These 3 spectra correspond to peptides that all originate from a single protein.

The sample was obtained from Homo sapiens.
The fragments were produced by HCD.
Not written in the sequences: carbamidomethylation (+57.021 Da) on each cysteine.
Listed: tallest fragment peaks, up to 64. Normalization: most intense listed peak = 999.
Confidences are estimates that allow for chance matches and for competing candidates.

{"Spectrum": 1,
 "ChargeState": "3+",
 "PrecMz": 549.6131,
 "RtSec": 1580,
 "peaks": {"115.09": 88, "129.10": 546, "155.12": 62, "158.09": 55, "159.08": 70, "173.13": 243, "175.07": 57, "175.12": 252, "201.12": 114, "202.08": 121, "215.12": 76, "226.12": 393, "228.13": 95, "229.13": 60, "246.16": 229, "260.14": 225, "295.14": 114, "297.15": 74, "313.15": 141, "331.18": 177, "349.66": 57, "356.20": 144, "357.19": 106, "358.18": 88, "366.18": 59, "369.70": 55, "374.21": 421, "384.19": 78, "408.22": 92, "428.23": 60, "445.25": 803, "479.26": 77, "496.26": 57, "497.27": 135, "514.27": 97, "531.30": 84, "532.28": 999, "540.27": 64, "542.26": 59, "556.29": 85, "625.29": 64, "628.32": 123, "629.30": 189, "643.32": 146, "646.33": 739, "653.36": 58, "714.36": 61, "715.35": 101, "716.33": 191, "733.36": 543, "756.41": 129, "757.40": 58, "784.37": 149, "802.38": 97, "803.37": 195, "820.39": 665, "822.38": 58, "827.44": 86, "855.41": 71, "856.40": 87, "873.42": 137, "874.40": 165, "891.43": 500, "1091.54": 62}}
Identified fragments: 175.12 [y1], 246.16 [y2], 374.21 [y3], 445.25 [y4], 532.28 [y5], 646.33 [y6], 733.36 [y7], 820.39 [y8], 891.43 [y9], 1091.54 [y11], 260.14 [b2], 331.18 [b3], 428.23 [b4], 556.29 [b5], 643.32 [b6], 756.41 [b7], 827.44 [b8], 158.09 [y1-17], 229.13 [y2-17], 356.20 [y3-18], 357.19 [y3-17], 514.27 [y5-18], 628.32 [y6-18], 629.30 [y6-17], 715.35 [y7-18], 716.33 [y7-17], 358.18 [y7-18^2], 802.38 [y8-18], 803.37 [y8-17], 873.42 [y9-18], 874.40 [y9-17], 369.70 [b7-18^2], 159.08 [internal AS], 173.13 [internal SL-28], 175.07 [internal SS], 201.12 [internal SL], 202.08 [internal SN], 226.12 [internal PQ], 297.15 [internal APQ], 384.19 [internal APQS], 497.27 [internal PQSLA]
Hits:
1. MKAPQSLASSNSAQAR - 95%

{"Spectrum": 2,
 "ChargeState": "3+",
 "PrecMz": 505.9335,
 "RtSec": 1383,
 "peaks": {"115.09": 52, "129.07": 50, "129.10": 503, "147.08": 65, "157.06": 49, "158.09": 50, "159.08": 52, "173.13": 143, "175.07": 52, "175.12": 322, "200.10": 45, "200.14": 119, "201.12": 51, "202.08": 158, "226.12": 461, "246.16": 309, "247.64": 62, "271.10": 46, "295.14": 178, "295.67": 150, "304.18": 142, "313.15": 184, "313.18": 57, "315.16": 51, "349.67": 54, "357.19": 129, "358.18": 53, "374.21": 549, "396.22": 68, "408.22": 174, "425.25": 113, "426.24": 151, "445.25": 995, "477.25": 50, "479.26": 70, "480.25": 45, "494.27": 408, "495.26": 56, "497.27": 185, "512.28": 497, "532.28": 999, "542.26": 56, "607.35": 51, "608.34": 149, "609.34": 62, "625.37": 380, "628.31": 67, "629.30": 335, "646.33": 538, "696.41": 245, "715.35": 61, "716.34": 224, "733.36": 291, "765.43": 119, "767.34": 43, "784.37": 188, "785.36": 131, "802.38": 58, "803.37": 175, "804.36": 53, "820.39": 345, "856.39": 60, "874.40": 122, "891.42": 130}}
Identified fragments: 175.12 [y1], 246.16 [y2], 374.21 [y3], 445.25 [y4], 532.28 [y5], 646.33 [y6], 733.36 [y7], 820.39 [y8], 891.42 [y9], 200.14 [b2], 425.25 [b4], 512.28 [b5], 625.37 [b6], 313.18 [b6^2], 696.41 [b7], 158.09 [y1-17], 357.19 [y3-17], 628.31 [y6-18], 629.30 [y6-17], 315.16 [y6-17^2], 715.35 [y7-18], 716.34 [y7-17], 358.18 [y7-18^2], 802.38 [y8-18], 803.37 [y8-17], 874.40 [y9-17], 408.22 [b4-17], 494.27 [b5-18], 247.64 [b5-18^2], 607.35 [b6-18], 608.34 [b6-17], 304.18 [b6-18^2], 765.43 [b8-18], 147.08 [internal SS-28], 157.06 [internal SS-18], 159.08 [internal AS], 173.13 [internal SL-28], 175.07 [internal SS], 200.10 [internal AQ], 201.12 [internal SL], 202.08 [internal SN], 226.12 [internal PQ], 295.14 [internal PQS-18], 313.15 [internal PQS], 426.24 [internal PQSL], 497.27 [internal PQSLA]
Hits:
1. KAPQSLASSNSAQAR - 99%

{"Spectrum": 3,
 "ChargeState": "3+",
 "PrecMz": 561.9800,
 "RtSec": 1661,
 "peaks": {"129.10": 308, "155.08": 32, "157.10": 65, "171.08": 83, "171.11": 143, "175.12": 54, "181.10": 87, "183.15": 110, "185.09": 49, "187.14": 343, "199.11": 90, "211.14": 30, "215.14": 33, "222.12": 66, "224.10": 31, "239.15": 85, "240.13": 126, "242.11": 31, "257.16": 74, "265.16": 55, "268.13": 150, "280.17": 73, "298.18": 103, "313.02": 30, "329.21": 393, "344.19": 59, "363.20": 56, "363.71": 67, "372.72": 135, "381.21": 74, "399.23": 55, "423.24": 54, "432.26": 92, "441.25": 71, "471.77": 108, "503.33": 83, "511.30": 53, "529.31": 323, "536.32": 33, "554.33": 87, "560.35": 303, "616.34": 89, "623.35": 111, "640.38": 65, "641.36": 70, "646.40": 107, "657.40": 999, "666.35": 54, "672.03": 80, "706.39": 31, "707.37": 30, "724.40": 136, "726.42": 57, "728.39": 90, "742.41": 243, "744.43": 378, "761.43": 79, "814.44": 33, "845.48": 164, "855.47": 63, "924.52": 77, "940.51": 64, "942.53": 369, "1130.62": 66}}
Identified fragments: 503.33 [y4], 560.35 [y5], 657.40 [y6], 329.21 [y6^2], 744.43 [y7], 372.72 [y7^2], 845.48 [y8], 942.53 [y9], 471.77 [y9^2], 1130.62 [y11], 257.16 [b2], 344.19 [b3], 441.25 [b4], 554.33 [b5], 641.36 [b6], 742.41 [b7], 940.51 [b9], 129.10 [y1-18], 640.38 [y6-17], 363.71 [y7-18^2], 924.52 [y9-18], 239.15 [b2-18], 240.13 [b2-17], 423.24 [b4-18], 536.32 [b5-18], 623.35 [b6-18], 724.40 [b7-18], 155.08 [internal PG], 157.10 [internal SP-28], 171.11 [internal TP-28], 181.10 [internal TP-18], 183.15 [internal PI-28], 185.09 [internal SP], 199.11 [internal TP], 211.14 [internal PI], 224.10 [internal SPG-18], 242.11 [internal SPG], 280.17 [internal SPI-18], 298.18 [internal SPI], 399.23 [internal PIST], 511.30 [internal PGSLR]
Hits:
1. KQSPISTPTSPGSLRK - 90%

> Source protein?
Neuronal migration protein doublecortin (DCX, O43602).

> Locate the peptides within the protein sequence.
MKAPQSLASSNSAQAR (156-171), KAPQSLASSNSAQAR (157-171), KQSPISTPTSPGSLRK (330-345).

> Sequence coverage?
9%, that is 32 of 365 residues.